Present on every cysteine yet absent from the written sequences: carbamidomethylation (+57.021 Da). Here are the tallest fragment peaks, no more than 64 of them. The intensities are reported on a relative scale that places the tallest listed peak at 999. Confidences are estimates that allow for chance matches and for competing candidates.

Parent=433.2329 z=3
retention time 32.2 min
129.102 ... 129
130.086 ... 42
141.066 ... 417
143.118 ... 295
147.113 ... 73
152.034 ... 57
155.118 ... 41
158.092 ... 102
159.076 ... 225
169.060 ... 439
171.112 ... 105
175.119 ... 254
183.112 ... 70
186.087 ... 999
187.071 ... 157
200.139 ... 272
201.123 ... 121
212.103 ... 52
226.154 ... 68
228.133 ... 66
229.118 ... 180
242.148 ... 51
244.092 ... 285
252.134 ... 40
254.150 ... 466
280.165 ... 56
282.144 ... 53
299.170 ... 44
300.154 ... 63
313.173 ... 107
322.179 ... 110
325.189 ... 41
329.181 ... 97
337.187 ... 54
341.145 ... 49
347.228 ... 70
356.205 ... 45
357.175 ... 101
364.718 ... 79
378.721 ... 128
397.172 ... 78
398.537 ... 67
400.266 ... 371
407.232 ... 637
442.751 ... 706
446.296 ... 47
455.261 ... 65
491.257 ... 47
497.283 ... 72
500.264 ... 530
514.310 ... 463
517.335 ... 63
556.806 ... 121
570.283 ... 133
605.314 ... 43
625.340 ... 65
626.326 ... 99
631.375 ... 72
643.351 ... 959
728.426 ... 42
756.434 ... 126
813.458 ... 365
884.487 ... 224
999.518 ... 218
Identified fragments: {"175.12": "y1", "400.27": "y3", "514.31": "y4", "643.35": "y5", "322.18": "y5^2", "756.43": "y6", "378.72": "y6^2", "813.46": "y7", "407.23": "y7^2", "884.49": "y8", "442.75": "y8^2", "999.52": "y9", "500.26": "y9^2", "556.81": "y10^2", "186.09": "b2", "299.17": "b3", "497.28": "y4-17", "625.34": "y5-18", "626.33": "y5-17", "313.17": "y5-18^2", "491.26": "y9-18^2", "605.31": "y11-17^2", "169.06": "b2-17", "282.14": "b3-17", "397.17": "b4-17", "158.09": "a2", "143.12": "int GI-28", "159.08": "int DA-28", "171.11": "int GI", "187.07": "int DA", "200.14": "int NI-28", "201.12": "int ID-28", "212.10": "int NP", "226.15": "int PK", "228.13": "int NI", "229.12": "int ID", "242.15": "int AGI", "244.09": "int EN", "300.15": "int IDA", "341.15": "int ENP", "357.18": "int IEN"}
Candidate peptides:
  ANIDAGIENPKR: very high, 99%
Molecular formula: C54H92N18O19; Backbone bonds with an ion: 9 of 11; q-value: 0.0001; Neutral mass: 1296.677 Da

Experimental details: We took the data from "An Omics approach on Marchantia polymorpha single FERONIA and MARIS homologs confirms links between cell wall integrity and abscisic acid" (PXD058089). The sample originates from Marchantia polymorpha. The sample: run type: fraction series; material: thallus with rhizoids; pooled conditions: Tak-1, Tak-2, Mpfer-1, Mpmri-1; extract: strong cation exchange fractionation; fraction: SCX fraction 7. Digestion enzyme: trypsin. Instrument: Q Exactive Plus (fragmentation by HCD).